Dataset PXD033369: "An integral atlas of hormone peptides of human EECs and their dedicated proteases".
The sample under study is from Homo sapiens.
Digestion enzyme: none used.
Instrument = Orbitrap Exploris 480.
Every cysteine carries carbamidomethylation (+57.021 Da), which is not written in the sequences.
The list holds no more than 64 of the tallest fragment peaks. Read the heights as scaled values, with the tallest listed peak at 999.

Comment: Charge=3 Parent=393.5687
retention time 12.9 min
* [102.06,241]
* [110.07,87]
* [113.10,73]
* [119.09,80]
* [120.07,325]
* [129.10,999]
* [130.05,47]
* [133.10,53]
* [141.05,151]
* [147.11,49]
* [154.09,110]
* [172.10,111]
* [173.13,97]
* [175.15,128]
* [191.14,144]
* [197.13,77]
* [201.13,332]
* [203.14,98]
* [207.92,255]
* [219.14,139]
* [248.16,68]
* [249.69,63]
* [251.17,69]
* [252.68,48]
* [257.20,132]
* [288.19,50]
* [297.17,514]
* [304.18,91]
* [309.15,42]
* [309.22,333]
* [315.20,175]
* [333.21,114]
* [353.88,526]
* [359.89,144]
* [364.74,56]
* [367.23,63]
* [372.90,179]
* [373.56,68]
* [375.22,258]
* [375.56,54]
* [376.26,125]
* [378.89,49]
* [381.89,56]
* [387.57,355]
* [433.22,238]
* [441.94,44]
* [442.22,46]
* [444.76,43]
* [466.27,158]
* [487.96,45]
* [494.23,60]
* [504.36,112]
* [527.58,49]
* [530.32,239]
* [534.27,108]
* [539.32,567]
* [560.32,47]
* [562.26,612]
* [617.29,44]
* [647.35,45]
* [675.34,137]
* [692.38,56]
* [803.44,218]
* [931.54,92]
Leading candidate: RFEELKKKT
Estimated probability: 99%
Precursor error: +2.0 ppm
Matched intensity: 34%
Bonds covered: 7 of 8
From protein: IST1 homolog (IST1, P53990)
Location: 356-364
Order taken from the database: R1-F2
Ions assigned:
* 102.06 = y1-18
* 120.07 = y1
* 248.16 = y2
* 252.68 = y4^2
* 304.18 = b2
* 309.22 = y5^2
* 364.74 = y6-18^2
* 387.57 = precursor-18^3
* 433.22 = b3
* 466.27 = b7^2
* 504.36 = y4
* 530.32 = b8^2
* 534.27 = a4
* 562.26 = b4
* 647.35 = a5
* 675.34 = b5
* 803.44 = b6
* 931.54 = b7